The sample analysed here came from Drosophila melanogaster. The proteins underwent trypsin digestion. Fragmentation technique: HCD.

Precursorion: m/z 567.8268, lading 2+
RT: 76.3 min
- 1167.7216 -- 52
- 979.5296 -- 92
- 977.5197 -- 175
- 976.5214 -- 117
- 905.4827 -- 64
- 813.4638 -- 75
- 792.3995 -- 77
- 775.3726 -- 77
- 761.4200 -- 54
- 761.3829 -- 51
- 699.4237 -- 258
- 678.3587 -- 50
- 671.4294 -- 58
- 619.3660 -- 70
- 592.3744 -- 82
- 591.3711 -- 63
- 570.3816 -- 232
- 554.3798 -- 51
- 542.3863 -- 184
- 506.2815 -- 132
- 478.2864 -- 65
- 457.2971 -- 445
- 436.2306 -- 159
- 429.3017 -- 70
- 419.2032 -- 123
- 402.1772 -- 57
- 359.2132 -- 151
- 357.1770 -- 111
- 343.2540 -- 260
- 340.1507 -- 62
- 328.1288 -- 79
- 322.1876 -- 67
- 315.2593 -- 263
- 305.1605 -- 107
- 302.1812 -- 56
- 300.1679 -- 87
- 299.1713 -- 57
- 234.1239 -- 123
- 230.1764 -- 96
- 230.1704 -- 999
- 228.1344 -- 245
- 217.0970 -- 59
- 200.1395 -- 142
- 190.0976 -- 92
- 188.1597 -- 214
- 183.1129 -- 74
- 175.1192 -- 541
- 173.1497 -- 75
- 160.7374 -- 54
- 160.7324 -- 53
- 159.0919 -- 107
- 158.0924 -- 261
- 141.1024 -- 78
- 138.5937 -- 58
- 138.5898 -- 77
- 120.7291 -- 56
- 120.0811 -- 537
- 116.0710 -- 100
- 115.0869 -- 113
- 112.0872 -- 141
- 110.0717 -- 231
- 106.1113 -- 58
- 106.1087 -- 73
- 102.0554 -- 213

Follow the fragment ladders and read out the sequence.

Precursor m/z 567.8268, charge 2+, neutral mass 1133.639 Da.

The y series is read from the C-terminus and starts from water plus a proton (19.018):
y1 175.1192: +156.1014 = R
y2 322.1876: +147.0684 = F
y3 436.2306: +114.0430 = N
y5 678.3587: +242.1281 = perhaps E + L/I (order unknown)
y6 792.3995: +114.0408 = N
Intact peptide (MH+) less the final y ion: 342.25 = L/I with the terminal +229.16

b ladder as read from the N-terminus, with a proton (1.007) as the base:
b1 343.2540: +342.2467 = L/I with the terminal +229.16
b2 457.2971: +114.0431 = N
b3 570.3816: +113.0845 = L/I
b4 699.4237: +129.0421 = E
b5 813.4638: +114.0401 = N
Spacing between the final b ion and MH+ minus water: 303.17 = perhaps F + R (order unknown)

[TMT6plex]-INLENFR matches; calculated mass 1133.640 Da. These steps cannot tell L from I.

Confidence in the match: very strong, 99%
Peak annotations:
102.0554,imm E
112.0872,imm R-NH3
120.0811,imm F
158.0924,y1-NH3
175.1192,y1
200.1395,int. NL-CO
228.1344,int. NL
230.1704,intact tag
305.1605,y2-NH3
315.2593,a1
322.1876,y2
343.2540,b1
357.1770,int. NLE
419.2032,y3-NH3
429.3017,a2
436.2306,y3
457.2971,b2
542.3863,a3
570.3816,b3
671.4294,a4
678.3587,y5
699.4237,b4
775.3726,y6-NH3
792.3995,y6
813.4638,b5